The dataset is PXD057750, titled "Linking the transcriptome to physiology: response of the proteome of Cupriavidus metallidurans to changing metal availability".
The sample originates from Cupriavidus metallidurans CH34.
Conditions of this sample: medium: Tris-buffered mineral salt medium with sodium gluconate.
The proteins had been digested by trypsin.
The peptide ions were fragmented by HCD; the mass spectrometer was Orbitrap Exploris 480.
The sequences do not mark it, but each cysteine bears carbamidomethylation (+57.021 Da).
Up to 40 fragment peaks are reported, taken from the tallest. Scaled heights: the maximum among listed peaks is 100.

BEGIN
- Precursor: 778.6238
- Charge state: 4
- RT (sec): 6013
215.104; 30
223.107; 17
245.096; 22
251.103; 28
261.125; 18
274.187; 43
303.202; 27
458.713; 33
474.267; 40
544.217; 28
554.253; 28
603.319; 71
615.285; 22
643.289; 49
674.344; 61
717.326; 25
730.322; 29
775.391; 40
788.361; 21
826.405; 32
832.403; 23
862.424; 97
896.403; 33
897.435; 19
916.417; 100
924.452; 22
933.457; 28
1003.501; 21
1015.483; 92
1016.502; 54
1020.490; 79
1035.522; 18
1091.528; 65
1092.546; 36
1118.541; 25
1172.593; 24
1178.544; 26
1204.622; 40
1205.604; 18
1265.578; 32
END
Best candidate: TN(deam)SHIYAQVYSPCGTQVLASASTAEAEVR (confidence 90%)
PTMs: deamidation on N2
Theoretical neutral mass: 3110.4615 Da
Precursor error: +1.5 ppm
Bond coverage: 17 of 28
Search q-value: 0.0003
Protein match: Large ribosomal subunit protein uL18 (rplR, Q1LI53)
Location: 32-60
Organism: Cupriavidus metallidurans
Precursor neutral mass: 3110.466 Da
Order not shown by the fragments: T1-I5, P12-V17, A26-E27, V28-R29
Annotated peaks: 223.107 internal YS-CO, 251.103 internal YS, 274.187 y2+, 458.713 b8++, 474.267 y4+, 544.217 internal PCGTQ, 554.253 b5+, 603.319 y5+, 643.289 internal PCGTQV, 674.344 y6+, 717.326 b6+, 775.391 y7+, 788.361 b7+, 862.424 y8+, 916.417 b8+, 933.457 y9+, 1015.483 b9+, 1020.490 y10+, 1091.528 y11+, 1178.544 b10+, 1204.622 y12+, 1265.578 b11+